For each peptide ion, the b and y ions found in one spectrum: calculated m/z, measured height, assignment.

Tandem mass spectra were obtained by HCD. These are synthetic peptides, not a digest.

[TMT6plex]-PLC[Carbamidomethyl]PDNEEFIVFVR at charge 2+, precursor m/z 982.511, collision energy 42
m/z 175.1190 relInt 98.0 ann y1, m/z 274.1874 relInt 15.0 ann y2, m/z 327.2230 relInt 11.0 ann b1, m/z 421.2558 relInt 24.0 ann y3, m/z 440.3070 relInt 89.0 ann b2, m/z 520.3242 relInt 19.0 ann y4, m/z 600.3377 relInt 100.0 ann b3, m/z 633.4083 relInt 14.0 ann y5,
m/z 780.4767 relInt 32.0 ann y6, m/z 812.4174 relInt 35.0 ann b5, m/z 909.5193 relInt 22.0 ann y7, m/z 926.4603 relInt 17.0 ann b6, m/z 1038.5619 relInt 6.0 ann y8, m/z 1055.5029 relInt 18.0 ann b7, m/z 1152.6047 relInt 55.0 ann y9, m/z 1184.5455 relInt 35.0 ann b8,
m/z 1267.6317 relInt 5.0 ann y10, m/z 1331.6139 relInt 16.0 ann b9, m/z 1364.6844 relInt 25.0 ann y11, m/z 1444.6980 relInt 3.0 ann b10, m/z 1524.7151 relInt 6.0 ann y12

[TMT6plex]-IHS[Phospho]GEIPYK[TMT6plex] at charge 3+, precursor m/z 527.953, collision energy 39
m/z 240.6602 relInt 8.0 ann b2++, m/z 318.6996 relInt 37.0 ann y3++, m/z 324.1594 relInt 7.0 ann b3++, m/z 343.2543 relInt 15.0 ann b1, m/z 352.6701 relInt 13.0 ann b4++, m/z 376.2757 relInt 62.0 ann y1, m/z 417.1914 relInt 44.0 ann b5++, m/z 473.7335 relInt 1.0 ann b6++,
m/z 480.3132 relInt 13.0 ann b2, m/z 539.3391 relInt 59.0 ann y2, m/z 636.3918 relInt 100.0 ann y3, m/z 749.4759 relInt 3.0 ann y4, m/z 833.3756 relInt 9.0 ann b5, m/z 946.4597 relInt 1.0 ann b6

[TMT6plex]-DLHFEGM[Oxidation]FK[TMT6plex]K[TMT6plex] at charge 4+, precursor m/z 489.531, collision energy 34
m/z 298.1737 relInt 100.0 ann b3++, m/z 345.1971 relInt 50.0 ann b1, m/z 367.2704 relInt 9.0 ann y2++, m/z 371.7079 relInt 21.0 ann b4++, m/z 376.2757 relInt 9.0 ann y1, m/z 436.2292 relInt 28.0 ann b5++, m/z 440.8047 relInt 22.0 ann y3++, m/z 454.2615 relInt 3.0 ann y7+++,
m/z 458.2812 relInt 60.0 ann b2, m/z 464.7399 relInt 10.0 ann b6++, m/z 499.9478 relInt 5.0 ann y8+++, m/z 514.3224 relInt 5.0 ann y4++, m/z 537.6425 relInt 6.0 ann y9+++, m/z 542.8331 relInt 32.0 ann y5++, m/z 595.3401 relInt 37.0 ann b3, m/z 607.3544 relInt 22.0 ann y6++,
m/z 680.8886 relInt 13.0 ann y7++, m/z 742.4086 relInt 1.0 ann b4

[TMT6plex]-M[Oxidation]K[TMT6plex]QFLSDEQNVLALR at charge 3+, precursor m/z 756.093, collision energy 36
m/z 175.1190 relInt 94.4 ann y1, m/z 288.2030 relInt 11.1 ann y2, m/z 359.2401 relInt 25.9 ann y3, m/z 367.7354 relInt 3.7 ann b2++, m/z 377.2056 relInt 5.6 ann b1, m/z 431.7647 relInt 14.8 ann b3++, m/z 472.3242 relInt 29.6 ann y4, m/z 505.2989 relInt 25.9 ann b4++,
m/z 561.8409 relInt 20.4 ann b5++, m/z 571.3926 relInt 16.7 ann y5, m/z 605.3569 relInt 9.3 ann b6++, m/z 662.8704 relInt 27.8 ann b7++, m/z 685.4355 relInt 29.6 ann y6, m/z 727.3917 relInt 13.0 ann b8++, m/z 791.4210 relInt 20.4 ann b9++, m/z 813.4941 relInt 44.4 ann y7,
m/z 848.4424 relInt 42.6 ann b10++, m/z 897.9767 relInt 16.7 ann b11++, m/z 942.5367 relInt 100.0 ann y8, m/z 945.5359 relInt 61.1 ann y14++, m/z 954.5187 relInt 5.6 ann b12++, m/z 990.0372 relInt 5.6 ann b13++, m/z 1009.5905 relInt 3.7 ann b4, m/z 1046.5792 relInt 3.7 ann b14++,
m/z 1057.5636 relInt 42.6 ann y9, m/z 1144.5957 relInt 98.1 ann y10, m/z 1257.6797 relInt 42.6 ann y11, m/z 1404.7482 relInt 24.1 ann y12, m/z 1532.8068 relInt 11.1 ann y13

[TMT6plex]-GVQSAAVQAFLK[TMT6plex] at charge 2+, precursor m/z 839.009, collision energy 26
m/z 287.1917 relInt 14.0 ann b1, m/z 376.2757 relInt 100.0 ann y1, m/z 386.2601 relInt 53.0 ann b2, m/z 489.3598 relInt 48.0 ann y2, m/z 514.3187 relInt 49.0 ann b3, m/z 601.3507 relInt 33.0 ann b4, m/z 636.4282 relInt 41.0 ann y3, m/z 672.3878 relInt 49.0 ann b5,
m/z 707.4653 relInt 49.0 ann y4, m/z 743.4249 relInt 58.0 ann b6, m/z 835.5239 relInt 77.0 ann y5, m/z 842.4933 relInt 77.0 ann b7, m/z 934.5923 relInt 43.0 ann y6, m/z 970.5519 relInt 47.0 ann b8, m/z 1005.6295 relInt 45.0 ann y7, m/z 1041.5890 relInt 43.0 ann b9,
m/z 1076.6665 relInt 24.0 ann y8, m/z 1163.6986 relInt 41.0 ann y9, m/z 1188.6575 relInt 44.0 ann b10, m/z 1291.7572 relInt 41.0 ann y10, m/z 1301.7415 relInt 50.0 ann b11, m/z 1390.8256 relInt 8.0 ann y11

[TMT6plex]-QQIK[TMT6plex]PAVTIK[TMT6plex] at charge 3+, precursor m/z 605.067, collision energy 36
m/z 358.2288 relInt 22.0 ann b1, m/z 376.2757 relInt 52.0 ann y1, m/z 478.8183 relInt 100.0 ann b4++, m/z 486.2874 relInt 21.0 ann b2, m/z 489.3598 relInt 21.0 ann y2, m/z 527.3447 relInt 5.0 ann b5++, m/z 562.8632 relInt 38.0 ann b6++, m/z 590.4075 relInt 53.0 ann y3,
m/z 607.9155 relInt 33.0 ann y7++, m/z 612.3975 relInt 44.0 ann b7++, m/z 662.9213 relInt 36.0 ann b8++, m/z 664.4575 relInt 17.0 ann y8++, m/z 689.4759 relInt 19.0 ann y4, m/z 719.4633 relInt 17.0 ann b9++, m/z 728.4868 relInt 42.0 ann y9++, m/z 760.5130 relInt 5.0 ann y5,
m/z 857.5658 relInt 94.0 ann y6, m/z 956.6293 relInt 6.0 ann b4

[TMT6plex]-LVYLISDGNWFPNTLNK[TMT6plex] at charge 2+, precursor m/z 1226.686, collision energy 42
m/z 343.2543 relInt 100.0 ann b1, m/z 376.2757 relInt 25.0 ann y1, m/z 442.3227 relInt 86.0 ann b2, m/z 490.3187 relInt 25.0 ann y2, m/z 603.4027 relInt 10.0 ann y3, m/z 605.3860 relInt 70.0 ann b3, m/z 704.4504 relInt 7.0 ann y4, m/z 718.4701 relInt 38.0 ann b4,
m/z 818.4933 relInt 2.0 ann y5, m/z 831.5541 relInt 12.0 ann b5, m/z 915.5461 relInt 22.0 ann y6, m/z 918.5862 relInt 3.0 ann b6, m/z 1033.6132 relInt 5.0 ann b7, m/z 1062.6145 relInt 3.0 ann y7, m/z 1090.6345 relInt 2.0 ann b8, m/z 1204.6775 relInt 4.0 ann b9

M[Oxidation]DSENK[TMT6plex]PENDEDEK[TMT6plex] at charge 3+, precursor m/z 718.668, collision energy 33
m/z 263.0696 relInt 52.0 ann b2, m/z 350.1017 relInt 18.0 ann b3, m/z 376.2757 relInt 43.0 ann y1, m/z 475.7262 relInt 60.0 ann b6++, m/z 505.3183 relInt 53.0 ann y2, m/z 602.7802 relInt 100.0 ann y8++, m/z 620.3453 relInt 61.0 ann y3, m/z 749.3879 relInt 48.0 ann y4,
m/z 781.4091 relInt 44.0 ann y9++, m/z 838.4306 relInt 42.0 ann y10++, m/z 864.4148 relInt 36.0 ann y5, m/z 902.9519 relInt 17.0 ann y11++, m/z 946.4679 relInt 47.0 ann y12++, m/z 950.4451 relInt 37.0 ann b6, m/z 978.4578 relInt 49.0 ann y6, m/z 1003.9814 relInt 23.0 ann y13++,
m/z 1204.5531 relInt 95.0 ann y8

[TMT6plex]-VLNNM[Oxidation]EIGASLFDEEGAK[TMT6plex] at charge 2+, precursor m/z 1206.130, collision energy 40
m/z 329.2386 relInt 100.0 ann b1, m/z 376.2757 relInt 61.0 ann y1, m/z 442.3227 relInt 47.0 ann b2, m/z 447.3128 relInt 20.0 ann y2, m/z 504.3343 relInt 63.0 ann y3, m/z 556.3656 relInt 42.0 ann b3, m/z 633.3769 relInt 28.0 ann y4, m/z 670.4086 relInt 41.0 ann b4,
m/z 762.4195 relInt 49.0 ann y5, m/z 817.4440 relInt 3.0 ann b5, m/z 877.4465 relInt 22.0 ann y6, m/z 946.4865 relInt 11.0 ann b6, m/z 1024.5149 relInt 22.0 ann y7, m/z 1059.5706 relInt 3.0 ann b7, m/z 1137.5989 relInt 12.0 ann y8, m/z 1187.6292 relInt 2.0 ann b9,
m/z 1224.6310 relInt 17.0 ann y9, m/z 1295.6681 relInt 7.0 ann y10, m/z 1352.6896 relInt 23.0 ann y11, m/z 1465.7736 relInt 9.0 ann y12, m/z 1594.8162 relInt 3.0 ann y13

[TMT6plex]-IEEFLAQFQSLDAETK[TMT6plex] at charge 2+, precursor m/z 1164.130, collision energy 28
m/z 343.2543 relInt 25.0 ann b1, m/z 376.2757 relInt 33.3 ann y1, m/z 472.2969 relInt 25.0 ann b2, m/z 477.3234 relInt 50.0 ann y2, m/z 601.3395 relInt 33.3 ann b3, m/z 606.3660 relInt 16.7 ann y3, m/z 677.4031 relInt 100.0 ann y4, m/z 748.4079 relInt 41.7 ann b4,
m/z 792.4301 relInt 33.3 ann y5, m/z 861.4919 relInt 66.7 ann b5, m/z 905.5141 relInt 8.3 ann y6, m/z 932.5291 relInt 58.3 ann b6, m/z 992.5461 relInt 41.7 ann y7, m/z 1060.5876 relInt 50.0 ann b7, m/z 1120.6047 relInt 33.3 ann y8, m/z 1207.6560 relInt 25.0 ann b8,
m/z 1267.6731 relInt 33.3 ann y9, m/z 1335.7146 relInt 16.7 ann b9, m/z 1395.7317 relInt 25.0 ann y10, m/z 1466.7688 relInt 25.0 ann y11, m/z 1650.8577 relInt 16.7 ann b12

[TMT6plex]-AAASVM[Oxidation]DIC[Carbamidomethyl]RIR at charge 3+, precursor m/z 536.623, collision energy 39
m/z 175.1190 relInt 37.1 ann y1, m/z 288.2030 relInt 8.6 ann y2, m/z 301.2073 relInt 11.4 ann b1, m/z 302.6710 relInt 2.9 ann y4++, m/z 359.2130 relInt 100.0 ann y5++, m/z 372.2444 relInt 11.4 ann b2, m/z 416.7265 relInt 8.6 ann y6++, m/z 443.2816 relInt 25.7 ann b3,
m/z 530.3136 relInt 60.0 ann b4, m/z 604.3348 relInt 2.9 ann y4, m/z 629.3820 relInt 17.1 ann b5, m/z 660.8337 relInt 2.9 ann b10++, m/z 717.4188 relInt 2.9 ann y5

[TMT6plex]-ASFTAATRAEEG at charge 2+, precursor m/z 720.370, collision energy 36
m/z 205.0819 relInt 12.0 ann y2, m/z 301.2073 relInt 89.0 ann b1, m/z 388.2393 relInt 62.0 ann b2, m/z 518.2928 relInt 74.0 ann b8++, m/z 535.3077 relInt 42.0 ann b3, m/z 553.8114 relInt 12.0 ann b9++, m/z 561.2627 relInt 12.0 ann y5, m/z 618.3327 relInt 86.0 ann b10++,
m/z 636.3555 relInt 58.0 ann b4, m/z 662.3104 relInt 12.0 ann y6, m/z 682.8540 relInt 81.0 ann b11++, m/z 707.3926 relInt 100.0 ann b5, m/z 733.3475 relInt 24.0 ann y7, m/z 778.4297 relInt 96.0 ann b6, m/z 804.3846 relInt 33.0 ann y8, m/z 879.4774 relInt 31.0 ann b7,
m/z 905.4323 relInt 37.0 ann y9, m/z 1052.5007 relInt 37.0 ann y10, m/z 1139.5327 relInt 88.0 ann y11

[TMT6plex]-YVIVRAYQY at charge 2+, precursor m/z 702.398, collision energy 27
m/z 182.0812 relInt 4.0 ann y1, m/z 310.1397 relInt 11.0 ann y2, m/z 393.2336 relInt 39.0 ann b1, m/z 430.7814 relInt 21.0 ann b5++, m/z 466.3000 relInt 8.0 ann b6++, m/z 473.2031 relInt 3.0 ann y3, m/z 492.3019 relInt 28.0 ann b2, m/z 547.8316 relInt 18.0 ann b7++,
m/z 605.3860 relInt 37.0 ann b3, m/z 611.8609 relInt 100.0 ann b8++, m/z 700.3413 relInt 11.0 ann y5, m/z 704.4544 relInt 23.0 ann b4, m/z 799.4097 relInt 16.0 ann y6, m/z 860.5555 relInt 4.0 ann b5, m/z 912.4938 relInt 39.0 ann y7, m/z 1011.5622 relInt 64.0 ann y8,
m/z 1094.6560 relInt 9.0 ann b7

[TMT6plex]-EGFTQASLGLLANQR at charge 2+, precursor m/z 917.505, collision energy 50
m/z 175.1190 relInt 99.0 ann y1, m/z 303.1775 relInt 16.0 ann y2, m/z 359.2128 relInt 100.0 ann b1, m/z 416.2343 relInt 93.0 ann b2, m/z 488.2576 relInt 10.0 ann y4, m/z 563.3027 relInt 95.0 ann b3, m/z 601.3416 relInt 5.0 ann y5, m/z 636.3569 relInt 24.0 ann y12++,
m/z 664.3503 relInt 53.0 ann b4, m/z 714.4257 relInt 2.0 ann y6, m/z 771.4471 relInt 5.0 ann y7, m/z 792.4089 relInt 58.0 ann b5, m/z 863.4460 relInt 30.0 ann b6, m/z 884.5312 relInt 2.0 ann y8, m/z 950.4781 relInt 28.0 ann b7, m/z 971.5632 relInt 3.0 ann y9,
m/z 1042.6003 relInt 2.0 ann y10, m/z 1063.5621 relInt 4.0 ann b8, m/z 1120.5836 relInt 9.0 ann b9